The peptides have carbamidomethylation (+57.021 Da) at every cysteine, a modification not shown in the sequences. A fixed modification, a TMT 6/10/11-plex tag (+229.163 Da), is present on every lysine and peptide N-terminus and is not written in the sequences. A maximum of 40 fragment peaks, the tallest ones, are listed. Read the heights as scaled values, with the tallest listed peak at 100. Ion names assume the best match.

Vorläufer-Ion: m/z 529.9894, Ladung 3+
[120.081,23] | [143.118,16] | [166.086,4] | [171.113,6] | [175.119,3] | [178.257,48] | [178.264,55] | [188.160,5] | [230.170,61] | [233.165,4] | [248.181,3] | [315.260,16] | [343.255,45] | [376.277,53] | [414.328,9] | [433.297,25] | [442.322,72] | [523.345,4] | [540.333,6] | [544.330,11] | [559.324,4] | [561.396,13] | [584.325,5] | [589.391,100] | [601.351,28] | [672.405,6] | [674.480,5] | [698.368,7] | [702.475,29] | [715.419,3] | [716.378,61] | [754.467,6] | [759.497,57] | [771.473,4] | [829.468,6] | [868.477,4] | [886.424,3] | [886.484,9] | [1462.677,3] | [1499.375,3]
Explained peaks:
ion	m/z
y1 +K	376.277
y2 +G	433.297
y4 +N(-17.03)A	601.351
y5 +D	716.378
y6 +L	829.468
y7 +G	886.484
b1 +L	343.255
b2 +V	442.322
b3 +F	589.391
b4 +L	702.475
b5 +G	759.497
y4-NH3	584.325
y5-H2O	698.368
y7-H2O	868.477
a1	315.260
a2	414.328
a3	561.396
a4	674.480
int LG-CO	143.118
int LG	171.113
imm(F)	120.081
tag ion	230.170
Proposed peptide: LVFLGLDN(-17.03)AGK - 0.75

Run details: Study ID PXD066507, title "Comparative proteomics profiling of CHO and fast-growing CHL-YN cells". Sample organism: Cricetulus griseus. Digestion protease: trypsin. Instrument: Orbitrap Fusion Lumos (fragmentation by HCD).